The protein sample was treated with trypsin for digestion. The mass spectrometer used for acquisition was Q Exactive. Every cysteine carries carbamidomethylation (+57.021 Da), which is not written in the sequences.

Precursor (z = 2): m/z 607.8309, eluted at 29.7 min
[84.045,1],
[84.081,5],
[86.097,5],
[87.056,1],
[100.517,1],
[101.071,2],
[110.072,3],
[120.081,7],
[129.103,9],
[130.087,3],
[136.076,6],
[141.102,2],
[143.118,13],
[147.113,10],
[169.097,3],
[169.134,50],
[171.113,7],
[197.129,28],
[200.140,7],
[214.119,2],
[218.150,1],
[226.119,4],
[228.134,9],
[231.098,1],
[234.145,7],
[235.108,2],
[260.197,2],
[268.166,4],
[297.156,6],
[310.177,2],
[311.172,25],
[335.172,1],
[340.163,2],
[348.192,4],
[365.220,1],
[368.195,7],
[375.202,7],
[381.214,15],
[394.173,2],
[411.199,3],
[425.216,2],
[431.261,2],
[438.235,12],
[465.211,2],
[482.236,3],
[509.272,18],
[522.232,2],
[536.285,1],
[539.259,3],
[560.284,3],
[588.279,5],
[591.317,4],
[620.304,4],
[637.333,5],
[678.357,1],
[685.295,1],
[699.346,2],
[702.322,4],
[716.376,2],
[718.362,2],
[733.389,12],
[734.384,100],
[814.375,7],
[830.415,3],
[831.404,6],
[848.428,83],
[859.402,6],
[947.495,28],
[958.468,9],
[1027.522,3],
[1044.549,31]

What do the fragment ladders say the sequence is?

The 2+ precursor ion, m/z 607.8309, has neutral mass 1213.647 Da.

y ladder (C-terminus first), start = water + proton (19.018):
y1 147.113: +128.095 = K
y2 310.177: +163.064 = Y
y(n) 438.235: +128.058 = a gap that could be Q, or A + G
y(n) 509.272: +71.037 = A
y(n) 637.333: +128.061 = Q
y(n) 734.384: +97.051 = P
y(n) 848.428: +114.044 = N
y(n) 947.495: +99.067 = V
y(n) 1044.549: +97.054 = P
MH+ minus the last y ion: 170.11 = a gap that could be A + V, or G + L/I

b ladder from the N-terminus, baseline proton = 1.007:
b2 171.113: +170.106 = a gap that could be A + V, or G + L/I
b3 268.166: +97.053 = P

These steps get as far as [170.106]PVNPQA[128.058]YK, leaving the gaps open.

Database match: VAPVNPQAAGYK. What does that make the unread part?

170.106 = VA (calculated 170.106)
128.058 = AG (calculated 128.059)
Total: 1213.646 Da calculated, 1213.647 Da from the precursor.

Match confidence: very high, 99%
Peak labels: {"734.38": "y7", "848.43": "y8", "169.13": "internal PV-CO", "1044.55": "y10", "197.13": "internal PV", "947.50": "y9", "311.17": "internal PVN", "509.27": "y5", "143.12": "a2", "438.24": "y4", "147.11": "y1", "129.10": "y1-H2O", "368.20": "internal PQAA", "171.11": "b2", "831.40": "y8-NH3", "136.08": "Imm-Y", "297.16": "internal PQA", "588.28": "internal PQAAGY", "84.08": "Imm-K-NH3", "637.33": "y6", "226.12": "internal PQ", "268.17": "b3", "620.30": "y6-NH3", "169.10": "internal AP", "1027.52": "y10-NH3", "130.09": "y1-NH3", "411.20": "internal NPQA", "425.22": "internal PQAAG", "310.18": "y2", "340.16": "internal NPQ", "141.10": "internal AP-CO", "101.07": "Imm-Q", "214.12": "internal VN", "536.29": "internal PVNPQ", "84.05": "Imm-Q-NH3", "87.06": "Imm-N"}